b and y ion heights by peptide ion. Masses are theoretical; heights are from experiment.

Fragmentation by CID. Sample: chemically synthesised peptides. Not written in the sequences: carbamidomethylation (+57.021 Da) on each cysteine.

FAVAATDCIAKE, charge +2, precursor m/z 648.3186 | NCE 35
219.113(12) b_2+
276.155(24) y_2+
318.181(17) b_3+
347.193(12) y_3+
389.218(14) b_4+
454.213(2) y_8++
460.255(29) b_5+
489.732(2) y_9++
539.266(20) y_10++
561.303(16) b_6+
574.784(32) y_11++
620.307(25) y_5+
676.330(8) b_7+
735.334(17) y_6+
836.361(48) b_8+
907.419(44) y_8+
949.445(26) b_9+
978.456(43) y_9+
1020.482(100) b_10+
1077.525(20) y_10+
1148.562(19) y_11+

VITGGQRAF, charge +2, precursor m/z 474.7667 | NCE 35
166.086(4) y_1+
213.160(29) b_2+
237.123(2) y_2+
314.207(10) b_3+
368.690(36) y_7++
371.229(2) b_4+
392.227(11) b_8++
393.224(6) y_3+
425.233(2) y_8++
428.250(2) b_5+
521.283(3) y_4+
556.309(2) b_6+
578.305(8) y_5+
635.326(20) y_6+
712.410(3) b_7+
736.374(100) y_7+
783.447(8) b_8+

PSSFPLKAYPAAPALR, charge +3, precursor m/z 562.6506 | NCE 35
185.092(3) b_2+
228.650(5) y_4++
264.169(1) y_5++
272.124(3) b_3+
348.214(60) y_7++
359.240(2) y_3+
379.216(1) b_7++
414.734(7) b_8++
419.193(11) b_4+
429.745(8) y_8++
456.293(41) y_4+
496.266(33) b_9++
516.245(2) b_5+
527.330(25) y_5+
529.311(5) y_10++
544.792(7) b_10++
580.311(5) b_11++
585.853(2) y_11++
598.367(20) y_6+
615.830(14) b_12++
629.329(9) b_6+
634.380(59) y_12++
695.420(100) y_7+
707.914(19) y_13++
751.430(70) y_14++
756.417(1) b_15++
757.424(7) b_7+
794.946(41) y_15++
828.461(6) b_8+
858.483(7) y_8+
929.520(7) y_9+
991.525(25) b_9+
1230.652(2) b_12+

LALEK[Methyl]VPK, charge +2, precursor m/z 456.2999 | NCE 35
147.113(4) y_1+
185.128(30) b_2+
243.176(5) y_4++
244.166(44) y_2+
298.213(6) b_3+
334.721(1) b_6++
343.234(6) y_3+
364.239(99) y_6++
383.247(5) b_7++
399.758(64) y_7++
427.255(11) b_4+
485.345(31) y_4+
569.366(5) b_5+
614.387(40) y_5+
668.434(100) b_6+
727.471(89) y_6+
765.487(7) b_7+
798.508(17) y_7+

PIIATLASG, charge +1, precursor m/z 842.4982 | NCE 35
324.228(8) b_3+
347.193(3) y_4+
395.265(9) b_4+
448.240(3) y_5+
496.313(18) b_5+
519.277(8) y_6+
609.397(55) b_6+
632.361(9) y_7+
680.434(100) b_7+
745.445(4) y_8+
767.466(81) b_8+